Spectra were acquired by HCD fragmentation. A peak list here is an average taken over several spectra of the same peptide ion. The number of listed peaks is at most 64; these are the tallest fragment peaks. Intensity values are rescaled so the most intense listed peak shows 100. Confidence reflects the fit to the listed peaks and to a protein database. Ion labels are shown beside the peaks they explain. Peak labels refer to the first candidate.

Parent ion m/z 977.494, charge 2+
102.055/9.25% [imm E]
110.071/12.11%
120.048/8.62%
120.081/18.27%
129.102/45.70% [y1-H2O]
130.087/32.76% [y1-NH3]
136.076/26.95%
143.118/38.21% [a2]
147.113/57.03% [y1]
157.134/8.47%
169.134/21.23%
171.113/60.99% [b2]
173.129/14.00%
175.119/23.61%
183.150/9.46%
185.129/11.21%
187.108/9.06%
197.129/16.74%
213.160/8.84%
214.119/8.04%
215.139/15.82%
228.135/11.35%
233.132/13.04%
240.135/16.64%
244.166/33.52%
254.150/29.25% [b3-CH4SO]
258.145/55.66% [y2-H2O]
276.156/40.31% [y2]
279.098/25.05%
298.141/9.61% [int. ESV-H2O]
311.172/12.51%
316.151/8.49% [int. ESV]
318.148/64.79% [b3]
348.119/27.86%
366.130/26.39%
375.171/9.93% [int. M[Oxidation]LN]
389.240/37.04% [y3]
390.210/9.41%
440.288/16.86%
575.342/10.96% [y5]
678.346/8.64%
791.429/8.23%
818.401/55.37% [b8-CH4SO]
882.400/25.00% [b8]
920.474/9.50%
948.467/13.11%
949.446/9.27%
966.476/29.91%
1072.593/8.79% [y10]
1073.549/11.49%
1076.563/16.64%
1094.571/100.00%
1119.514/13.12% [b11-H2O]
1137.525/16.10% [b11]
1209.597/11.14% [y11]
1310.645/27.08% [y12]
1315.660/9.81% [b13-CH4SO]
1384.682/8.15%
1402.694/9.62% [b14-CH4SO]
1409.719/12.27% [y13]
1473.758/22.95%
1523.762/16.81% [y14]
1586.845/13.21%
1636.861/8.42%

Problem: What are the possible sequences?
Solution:
1. GLM[Oxidation]LNVTDPASIESVLEK and a sodium ion in place of a proton (+21.982 Da), position not fixed by the fragments - 99%

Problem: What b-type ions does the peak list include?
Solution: b2, b3, b8 and b11.

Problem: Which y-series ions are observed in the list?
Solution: y1, y2, y3, y5, y10, y11, y12, y13 and y14.

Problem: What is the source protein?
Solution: 3-oxoacyl-[acyl-carrier-protein] reductase FabG (fabG, P0AEK2), residues 55 to 72.